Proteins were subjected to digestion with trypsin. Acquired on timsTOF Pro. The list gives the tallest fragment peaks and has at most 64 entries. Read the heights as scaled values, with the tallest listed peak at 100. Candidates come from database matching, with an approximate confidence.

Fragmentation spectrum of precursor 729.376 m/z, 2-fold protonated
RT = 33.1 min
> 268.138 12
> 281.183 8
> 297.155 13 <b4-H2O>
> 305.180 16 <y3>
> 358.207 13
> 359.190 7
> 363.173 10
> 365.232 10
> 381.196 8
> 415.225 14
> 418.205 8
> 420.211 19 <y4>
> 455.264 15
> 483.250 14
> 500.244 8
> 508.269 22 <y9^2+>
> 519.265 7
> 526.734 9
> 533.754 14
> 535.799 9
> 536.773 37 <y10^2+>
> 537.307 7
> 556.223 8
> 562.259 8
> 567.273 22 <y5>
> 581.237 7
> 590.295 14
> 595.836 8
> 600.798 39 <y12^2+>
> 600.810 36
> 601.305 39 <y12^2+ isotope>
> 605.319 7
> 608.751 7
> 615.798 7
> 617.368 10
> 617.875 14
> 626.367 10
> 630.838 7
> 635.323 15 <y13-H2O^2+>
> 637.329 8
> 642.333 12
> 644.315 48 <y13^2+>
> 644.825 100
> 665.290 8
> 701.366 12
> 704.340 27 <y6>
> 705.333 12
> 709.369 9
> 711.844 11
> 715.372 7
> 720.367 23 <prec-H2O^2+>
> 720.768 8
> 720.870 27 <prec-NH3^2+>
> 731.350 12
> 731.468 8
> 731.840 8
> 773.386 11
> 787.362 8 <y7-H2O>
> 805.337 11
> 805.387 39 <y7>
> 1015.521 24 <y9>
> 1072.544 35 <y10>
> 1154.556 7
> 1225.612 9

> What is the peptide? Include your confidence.
GISGAGPITHFDASK 99%

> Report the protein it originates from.
3-oxoacyl-[acyl-carrier-protein] synthase 2 (fabF, A0A076J2S5), residues 31 to 45.

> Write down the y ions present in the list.
y3, y4, y5, y6, y7, y9, y10, y12 and y13.

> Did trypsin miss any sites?
No.